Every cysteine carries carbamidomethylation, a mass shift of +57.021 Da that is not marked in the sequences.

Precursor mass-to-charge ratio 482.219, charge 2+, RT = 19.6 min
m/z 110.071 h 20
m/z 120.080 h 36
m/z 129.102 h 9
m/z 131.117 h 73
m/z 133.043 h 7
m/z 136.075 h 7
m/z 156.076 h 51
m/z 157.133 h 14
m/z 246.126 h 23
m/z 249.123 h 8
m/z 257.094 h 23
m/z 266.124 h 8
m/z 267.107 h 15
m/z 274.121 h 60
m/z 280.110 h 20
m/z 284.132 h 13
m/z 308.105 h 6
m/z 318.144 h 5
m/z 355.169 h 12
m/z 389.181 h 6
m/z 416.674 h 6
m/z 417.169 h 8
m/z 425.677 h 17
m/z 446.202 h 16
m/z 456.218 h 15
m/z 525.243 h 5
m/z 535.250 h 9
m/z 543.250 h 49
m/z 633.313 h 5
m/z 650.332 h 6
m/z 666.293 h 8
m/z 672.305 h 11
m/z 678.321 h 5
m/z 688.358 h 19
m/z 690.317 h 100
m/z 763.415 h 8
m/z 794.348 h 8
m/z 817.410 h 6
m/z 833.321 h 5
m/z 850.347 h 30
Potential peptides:
* LCFSTAQH (99%)
Modifications: only the fixed ones
Calculated mass: 962.4280 Da
Share of listed intensity explained: 68%
Backbone bonds with an ion: 7 of 7
Protein: Heterogeneous nuclear ribonucleoprotein L (HNRNPL, P14866)
Precursor neutral mass: 962.423 Da
Peptide ends: one end was not made by the enzyme
Order not fixed by the main ion series: none
Marked peaks:
ion	m/z
Imm-H	110.07
Imm-F	120.08
Imm-C(cam)	133.04
y1	156.08
a2	246.13
y2-H2O	266.12
y2-NH3	267.11
b2	274.12
int CF-CO	280.11
y2	284.13
int CF	308.11
y3	355.17
y7-H2O^2	416.67
y7^2	425.68
y4	456.22
y5-H2O	525.24
y5	543.25
y6-H2O	672.31
y6	690.32
y7-NH3	833.32
y7	850.35

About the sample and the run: Sampled organism(s): Homo sapiens. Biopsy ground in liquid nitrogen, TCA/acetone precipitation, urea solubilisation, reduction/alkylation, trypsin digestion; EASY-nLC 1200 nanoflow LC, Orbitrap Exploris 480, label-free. Conditions of this sample: material: colon biopsy tissue; clinical group: severe ulcerative colitis; treatment: none (no infliximab history). Digestion protease: trypsin. Instrument and fragmentation method: Orbitrap Exploris 480, HCD.